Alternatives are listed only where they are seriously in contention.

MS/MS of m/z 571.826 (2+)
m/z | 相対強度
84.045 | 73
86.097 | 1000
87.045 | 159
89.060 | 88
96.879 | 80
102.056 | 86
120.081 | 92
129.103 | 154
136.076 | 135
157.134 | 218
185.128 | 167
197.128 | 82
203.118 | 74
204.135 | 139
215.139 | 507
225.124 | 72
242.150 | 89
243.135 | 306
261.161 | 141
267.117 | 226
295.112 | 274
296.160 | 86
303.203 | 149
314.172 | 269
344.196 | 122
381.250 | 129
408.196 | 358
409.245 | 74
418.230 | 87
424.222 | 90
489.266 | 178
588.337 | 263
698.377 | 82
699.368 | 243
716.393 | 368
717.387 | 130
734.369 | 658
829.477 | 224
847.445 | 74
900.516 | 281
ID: ELAIQVADVGK
Estimated probability: 0.99
PTMs: none
Calculated monoisotopic mass: 1141.6343 Da
Matched intensity: 63%
Cleavages seen: 8 of 10
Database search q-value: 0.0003
Source protein: ATP-dependent RNA helicase DRS1 (DRS1, P32892)
Protein positions: 313-323
Protein's organism: Saccharomyces cerevisiae
Peak assignments:
ion	m/z
imm. L/I	86.097
a2	215.139
y7	716.393
b2	243.135
y9	900.516
b3	314.172
y6	588.337
y7-NH3	699.368
y8	829.477
internal LA-CO	157.134
y5	489.266
internal LA	185.128
y1-H2O	129.103
y3	303.203
y2	204.135
internal IQ	242.150
y4	418.230
b3-H2O	296.160
a1	102.056
b4-H2O	409.245
imm. E-H2O	84.045
b2-H2O	225.124

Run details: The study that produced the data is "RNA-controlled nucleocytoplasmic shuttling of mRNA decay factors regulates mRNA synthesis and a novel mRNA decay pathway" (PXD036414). Source species: Saccharomyces cerevisiae. FLAG-tagged Xrn1 interactome affinity purified from yeast, separated by SDS-PAGE, in-gel trypsin digestion, LC-MS/MS on Q Exactive. Experimental condition: treatment: anti-FLAG pull-down (bait Xrn1-FLAG); extract: SDS-PAGE in-gel tryptic digest. The proteins were cleaved with trypsin. The spectra come from Q Exactive, and fragmentation was by HCD.